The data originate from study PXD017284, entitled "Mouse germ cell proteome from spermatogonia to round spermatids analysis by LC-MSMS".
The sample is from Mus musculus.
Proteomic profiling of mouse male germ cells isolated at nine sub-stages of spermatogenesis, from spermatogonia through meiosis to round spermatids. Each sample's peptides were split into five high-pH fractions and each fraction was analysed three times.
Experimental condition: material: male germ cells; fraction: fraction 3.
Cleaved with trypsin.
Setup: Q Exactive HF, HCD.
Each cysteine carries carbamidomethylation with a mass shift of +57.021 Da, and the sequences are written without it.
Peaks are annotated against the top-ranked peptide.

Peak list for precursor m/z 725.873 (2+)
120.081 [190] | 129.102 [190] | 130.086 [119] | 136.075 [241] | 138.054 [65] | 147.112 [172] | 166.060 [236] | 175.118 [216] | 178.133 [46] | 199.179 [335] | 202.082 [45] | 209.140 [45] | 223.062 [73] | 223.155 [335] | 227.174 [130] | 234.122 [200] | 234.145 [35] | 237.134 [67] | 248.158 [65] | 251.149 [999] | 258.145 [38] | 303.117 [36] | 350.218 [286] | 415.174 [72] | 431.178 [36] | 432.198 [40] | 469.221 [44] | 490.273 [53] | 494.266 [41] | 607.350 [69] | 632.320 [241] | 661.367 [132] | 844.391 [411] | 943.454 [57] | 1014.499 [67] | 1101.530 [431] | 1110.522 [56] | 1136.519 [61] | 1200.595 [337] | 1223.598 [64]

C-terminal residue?
Residue: arginine (R).

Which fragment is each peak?
175.118 is y1 +R, 432.198 is y3 +PC, 632.320 is y5 +SL, 844.391 is y7 +PD, 943.454 is y8 +V, 1014.499 is y9 +A, 1101.530 is y10 +S, 1200.595 is y11 +V, 251.149 is b2 +LH, 350.218 is b3 +V, 607.350 is b6 +SAV, 415.174 is y3-NH3, 490.273 is b5-H2O, 223.155 is a2, 209.140 is internal HV-CO, 237.134 is internal HV, 258.145 is internal VSA

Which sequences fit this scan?
#1 LHVSAVPDSLPCR [high, 99%]

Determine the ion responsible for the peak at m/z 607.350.
m/z 607.350: b6, the first 6 residues (LHVSAV), charge 1+.